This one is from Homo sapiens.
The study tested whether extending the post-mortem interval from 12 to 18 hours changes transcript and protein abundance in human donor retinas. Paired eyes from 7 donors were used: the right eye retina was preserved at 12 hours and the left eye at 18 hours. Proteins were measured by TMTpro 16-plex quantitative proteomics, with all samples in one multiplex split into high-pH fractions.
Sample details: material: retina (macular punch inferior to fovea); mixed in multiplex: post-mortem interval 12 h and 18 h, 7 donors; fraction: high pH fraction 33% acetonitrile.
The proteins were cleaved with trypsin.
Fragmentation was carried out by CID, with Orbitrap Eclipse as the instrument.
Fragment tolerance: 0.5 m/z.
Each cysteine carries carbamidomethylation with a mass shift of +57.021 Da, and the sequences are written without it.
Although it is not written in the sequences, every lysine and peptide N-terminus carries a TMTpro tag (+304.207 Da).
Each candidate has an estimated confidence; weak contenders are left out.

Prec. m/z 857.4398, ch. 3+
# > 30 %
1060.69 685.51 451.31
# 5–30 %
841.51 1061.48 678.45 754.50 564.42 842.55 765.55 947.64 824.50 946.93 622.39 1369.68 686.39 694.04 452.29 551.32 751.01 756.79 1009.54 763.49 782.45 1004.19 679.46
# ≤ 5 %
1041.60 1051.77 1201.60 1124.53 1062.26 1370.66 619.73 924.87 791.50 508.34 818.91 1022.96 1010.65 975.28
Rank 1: FVACGGLDNMCSIYNLK (confidence 0.99)
Formula: C100[13C]14H182N24[15N]4O32S3 | Error: -0.5 ppm | Matched intensity: 79% | Cleavages seen: 13 of 16 | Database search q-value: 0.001 | From protein: Guanine nucleotide-binding protein G(I)/G(S)/G(T) subunit beta-3 (GNB3, P16520) | Species: Homo sapiens | Neutral mass: 2569.298 Da | Termini: one end was not made by the enzyme | Residues whose order the peaks leave open: G5-L7, S12-I13
Ions assigned: 451.31 = y1, 452.29 = b1, 551.32 = b2, 564.42 = y2, 619.73 = b9 2+, 622.39 = b3, 678.45 = y3, 679.46 = y3 isotope, 685.51 = b10 2+, 754.50 = a4, 765.55 = b11 2+, 782.45 = b4, 824.50 = y4-NH3, 841.51 = y4, 842.55 = y4 isotope, 946.93 = b14 2+, 1004.19 = b15 2+, 1009.54 = b7, 1041.60 = y6, 1060.69 = b16 2+, 1124.53 = b8, 1201.60 = y7, 1369.68 = b10, 1370.66 = b10 isotope